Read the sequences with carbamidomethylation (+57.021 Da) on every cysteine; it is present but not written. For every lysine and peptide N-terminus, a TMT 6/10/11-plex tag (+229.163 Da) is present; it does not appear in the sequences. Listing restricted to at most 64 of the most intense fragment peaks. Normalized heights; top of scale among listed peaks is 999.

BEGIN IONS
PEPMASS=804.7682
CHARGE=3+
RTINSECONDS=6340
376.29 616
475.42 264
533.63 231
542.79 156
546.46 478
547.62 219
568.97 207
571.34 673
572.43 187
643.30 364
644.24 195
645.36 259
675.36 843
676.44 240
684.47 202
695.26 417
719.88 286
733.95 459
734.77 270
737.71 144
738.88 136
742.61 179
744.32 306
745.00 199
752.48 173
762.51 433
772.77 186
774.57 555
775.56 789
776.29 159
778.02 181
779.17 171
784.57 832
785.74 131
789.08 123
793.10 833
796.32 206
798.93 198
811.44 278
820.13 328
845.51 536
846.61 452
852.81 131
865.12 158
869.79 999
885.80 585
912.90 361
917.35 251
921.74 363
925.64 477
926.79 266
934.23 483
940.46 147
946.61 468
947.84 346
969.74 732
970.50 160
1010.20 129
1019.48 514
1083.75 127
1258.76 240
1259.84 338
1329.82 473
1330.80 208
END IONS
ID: LLDLGQCNDAHTAVEAVK (confidence 99%)
Mods: only the fixed ones | Formula: C98[13C]8H176N26[15N]2O33S | Theoretical neutral mass: 2411.2884 Da | Precursor mass error: -2.3 ppm | Protein: Hydroxylamine reductase (PAPYR_8970, A0ABQ8U9F8) | Location: 464-481 | Organism: Paratrimastix pyriformis | Observed mass: 2411.283 Da
Peak labels:
y1: 376.29
y2: 475.42
y3: 546.46
y3 isotope: 547.62
y9-H2O++: 568.97
b3: 571.34
b3 isotope: 572.43
y4: 675.36
y4 isotope: 676.44
b4: 684.47
b11++: 733.95
y12++: 772.77
y5: 774.57
b12++: 784.57
precursor-H2O+++: 798.93
b13++: 820.13
y6: 845.51
y14++: 865.12
b14++: 869.79
y15++: 921.74
b15++: 934.23
y7: 946.61
b16++: 969.74
b17-H2O++: 1010.20
b17++: 1019.48
y8: 1083.75
b9: 1258.76
b10: 1329.82
b10 isotope: 1330.80

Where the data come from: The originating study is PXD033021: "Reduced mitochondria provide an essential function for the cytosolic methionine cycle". Taxon: Paratrimastix pyriformis. Experimental condition: material: cells; tmt channels: differential centrifugation subcellular fractions (LOPIT). Peptides were produced with trypsin as the protease. Mass spectrometer Orbitrap Fusion, fragmentation CID. Fragment m/z values are accurate only to about 0.5.